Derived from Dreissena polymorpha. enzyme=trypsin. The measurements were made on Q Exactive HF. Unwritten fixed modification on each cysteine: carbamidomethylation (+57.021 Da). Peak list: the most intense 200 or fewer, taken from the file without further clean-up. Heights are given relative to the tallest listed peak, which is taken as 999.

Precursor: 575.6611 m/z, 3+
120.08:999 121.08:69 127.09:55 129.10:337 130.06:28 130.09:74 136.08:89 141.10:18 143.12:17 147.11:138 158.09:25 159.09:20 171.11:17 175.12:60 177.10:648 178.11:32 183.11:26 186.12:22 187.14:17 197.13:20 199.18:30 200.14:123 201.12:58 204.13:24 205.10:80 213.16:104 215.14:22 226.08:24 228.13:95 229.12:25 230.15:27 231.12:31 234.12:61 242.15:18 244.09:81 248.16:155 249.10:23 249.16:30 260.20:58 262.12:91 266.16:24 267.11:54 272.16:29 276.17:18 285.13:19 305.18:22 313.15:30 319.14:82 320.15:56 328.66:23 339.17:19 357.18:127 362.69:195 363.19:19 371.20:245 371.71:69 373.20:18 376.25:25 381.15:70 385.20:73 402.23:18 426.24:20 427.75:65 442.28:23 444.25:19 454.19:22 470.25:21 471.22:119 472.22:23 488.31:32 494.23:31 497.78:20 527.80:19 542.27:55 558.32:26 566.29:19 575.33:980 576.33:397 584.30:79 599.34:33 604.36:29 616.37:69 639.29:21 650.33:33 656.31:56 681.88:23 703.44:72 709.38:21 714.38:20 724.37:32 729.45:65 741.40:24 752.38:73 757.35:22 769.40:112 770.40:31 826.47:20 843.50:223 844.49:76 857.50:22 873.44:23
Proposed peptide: FKHENIINIQDIIK (0.99)
PTMs: none
Precursor error: -0.4 ppm
Bond coverage: 11 of 13
Taxon: Dreissena polymorpha
Peak annotations: 120.08 [F immonium], 129.10 [y1-H2O], 843.50 [y7], 147.11 [y1], 357.18 [internal ENI], 471.22 [internal NIQD], 769.40 [b6], 130.09 [y1-NH3], 385.20 [b6 2+], 752.38 [b6-NH3], 381.15 [internal HEN], 616.37 [y5], 121.08 [F immonium isotope], 729.45 [y6], 260.20 [y2], 656.31 [b5], 542.27 [b4], 599.34 [y5-NH3], 488.31 [y4], 770.40 [b6 isotope], 494.23 [internal HENI], 741.40 [a6], 472.22 [internal NIQD isotope], 328.66 [b5 2+], 639.29 [b5-NH3], 826.47 [y7-NH3], 339.17 [internal ENI-H2O], 276.17 [b2], 187.14 [y3 2+]